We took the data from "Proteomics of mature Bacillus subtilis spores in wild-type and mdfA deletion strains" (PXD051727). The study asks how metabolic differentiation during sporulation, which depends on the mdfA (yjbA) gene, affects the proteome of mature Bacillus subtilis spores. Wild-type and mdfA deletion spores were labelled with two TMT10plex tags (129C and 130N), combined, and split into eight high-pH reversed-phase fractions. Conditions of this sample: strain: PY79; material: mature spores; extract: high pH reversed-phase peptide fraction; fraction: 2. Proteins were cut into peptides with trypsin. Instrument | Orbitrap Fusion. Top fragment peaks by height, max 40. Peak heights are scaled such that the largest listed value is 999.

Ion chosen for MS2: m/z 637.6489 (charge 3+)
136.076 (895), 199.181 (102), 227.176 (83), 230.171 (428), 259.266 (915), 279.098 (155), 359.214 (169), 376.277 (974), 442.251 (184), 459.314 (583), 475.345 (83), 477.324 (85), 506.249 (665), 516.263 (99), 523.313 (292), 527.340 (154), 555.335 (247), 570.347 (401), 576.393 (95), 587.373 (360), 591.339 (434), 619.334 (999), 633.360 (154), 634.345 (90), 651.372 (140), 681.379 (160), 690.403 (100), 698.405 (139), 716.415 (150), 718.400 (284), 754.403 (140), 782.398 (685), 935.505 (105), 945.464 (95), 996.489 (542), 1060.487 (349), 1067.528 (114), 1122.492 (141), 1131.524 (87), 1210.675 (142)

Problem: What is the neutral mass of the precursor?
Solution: 1909.925 Da, calculated as (m/z − 1.00728) × 3.

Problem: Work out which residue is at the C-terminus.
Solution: Lysine (K).

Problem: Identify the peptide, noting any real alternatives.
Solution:
- [TMT6plex]-EM[Oxidation]IYYDAEQM[Oxidation]K[TMT6plex] - 99%

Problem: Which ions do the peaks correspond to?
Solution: {"136.076": "imm Y", "230.171": "cleaved tag", "279.098": "YD internal", "359.214": "b1", "376.277": "y1", "442.251": "b2-CH4SO", "459.314": "y2-CH4SO", "506.249": "b2", "523.313": "y2", "555.335": "b3-CH4SO", "587.373": "y3-CH4SO", "591.339": "a3", "619.334": "b3", "633.360": "y3-H2O", "634.345": "y3-NH3", "651.372": "y3", "716.415": "y4-CH4SO", "718.400": "b4-CH4SO", "754.403": "a4", "782.398": "b4", "945.464": "b5", "996.489": "b6-CH4SO", "1060.487": "b6", "1067.528": "b7-CH4SO", "1131.524": "b7"}